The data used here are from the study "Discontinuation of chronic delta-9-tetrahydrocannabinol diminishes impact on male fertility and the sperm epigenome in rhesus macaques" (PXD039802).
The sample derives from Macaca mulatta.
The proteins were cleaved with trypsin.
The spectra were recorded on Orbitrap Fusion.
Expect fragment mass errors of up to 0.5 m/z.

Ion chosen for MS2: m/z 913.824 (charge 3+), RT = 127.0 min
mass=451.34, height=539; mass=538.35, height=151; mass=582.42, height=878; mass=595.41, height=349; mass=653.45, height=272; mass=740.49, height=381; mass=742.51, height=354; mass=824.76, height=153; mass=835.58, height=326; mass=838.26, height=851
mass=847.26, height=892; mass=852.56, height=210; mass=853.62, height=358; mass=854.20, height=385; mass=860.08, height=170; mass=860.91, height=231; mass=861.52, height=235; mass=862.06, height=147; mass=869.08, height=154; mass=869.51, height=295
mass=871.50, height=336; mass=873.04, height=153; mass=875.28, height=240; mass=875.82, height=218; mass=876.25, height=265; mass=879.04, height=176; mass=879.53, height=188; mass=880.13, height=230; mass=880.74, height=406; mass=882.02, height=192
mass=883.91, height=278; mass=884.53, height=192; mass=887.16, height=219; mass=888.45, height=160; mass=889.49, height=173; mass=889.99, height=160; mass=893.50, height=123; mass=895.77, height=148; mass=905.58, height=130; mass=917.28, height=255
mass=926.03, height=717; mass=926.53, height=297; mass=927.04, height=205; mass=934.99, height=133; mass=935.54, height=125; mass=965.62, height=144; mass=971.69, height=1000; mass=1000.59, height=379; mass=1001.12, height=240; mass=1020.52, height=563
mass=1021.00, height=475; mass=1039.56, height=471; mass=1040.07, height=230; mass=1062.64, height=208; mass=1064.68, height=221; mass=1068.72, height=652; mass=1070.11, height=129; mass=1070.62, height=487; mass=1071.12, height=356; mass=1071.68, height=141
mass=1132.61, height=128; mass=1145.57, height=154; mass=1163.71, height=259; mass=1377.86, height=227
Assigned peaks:
- y1, 451.34
- y2, 582.42
- y3, 653.45
- y4, 740.49
- y12²⁺, 838.26
- b5, 852.56
- b13²⁺, 861.52
- y5, 871.50
- y13-H2O²⁺, 879.04
- y13²⁺, 888.45
- b14-H2O²⁺, 926.03
- b14²⁺, 934.99
- b6, 965.62
- b15²⁺, 1000.59
- b7, 1064.68
- b17-H2O²⁺, 1070.62
- b18²⁺, 1145.57
- b8, 1163.71
- b10, 1377.86
Putative IDs:
#1 (+304.21)-ALFTDLVVDVQDTFMSAMK(+304.21), firm
Modifications: a TMTpro tag on the N-terminus and a TMTpro tag on K19; Chemical formula: C111[13C]14H201N23[15N]4O36S2; Bonds covered: 11 of 18; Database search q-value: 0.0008